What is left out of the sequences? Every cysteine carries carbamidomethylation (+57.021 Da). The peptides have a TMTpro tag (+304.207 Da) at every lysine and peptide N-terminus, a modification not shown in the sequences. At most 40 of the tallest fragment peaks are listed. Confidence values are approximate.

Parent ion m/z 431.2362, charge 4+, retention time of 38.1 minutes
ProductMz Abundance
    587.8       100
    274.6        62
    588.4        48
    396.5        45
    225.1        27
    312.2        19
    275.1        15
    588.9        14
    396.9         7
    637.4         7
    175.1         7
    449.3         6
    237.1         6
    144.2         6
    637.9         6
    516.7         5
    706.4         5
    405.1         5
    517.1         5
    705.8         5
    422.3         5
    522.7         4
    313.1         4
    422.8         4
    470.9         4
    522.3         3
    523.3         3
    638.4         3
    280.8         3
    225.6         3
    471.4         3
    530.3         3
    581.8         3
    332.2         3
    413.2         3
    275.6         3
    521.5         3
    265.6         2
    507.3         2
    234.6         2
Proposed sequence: VRPICEDVHHR (firm)
Molecular formula: C67[13C]7H121N23[15N]2O20S | Calculated monoisotopic mass: 1720.9116 Da | Precursor error: +2.4 ppm | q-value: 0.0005 | Organism: Streptomyces formicae | Order not shown by the fragments: V1-R2, P3-C5
Peak assignments: b7²⁺ at 587.8, y4²⁺ at 274.6, y6²⁺ at 396.5, y3²⁺ at 225.1, y2 at 312.2, b8²⁺ at 637.4, y1 at 175.1, y3 at 449.3, y9²⁺ at 581.8, y5²⁺ at 332.2

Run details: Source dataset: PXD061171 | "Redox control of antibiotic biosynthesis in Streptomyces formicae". The sample is from Streptomyces formicae. The study examines how the formicamycin biosynthetic gene cluster in Streptomyces formicae is regulated by its pathway-specific regulators, including the redox-sensitive MarR-family repressor ForJ. Whole-cell proteomics compared wild type with a forJ deletion mutant grown on solid medium, using TMT16plex multiplexing with high-pH reversed-phase fractionation. enzyme=trypsin. Mass spectrometer: Orbitrap Eclipse. Fragmentation method: CID. Fragment masses are of low resolution, good to about 0.5 m/z.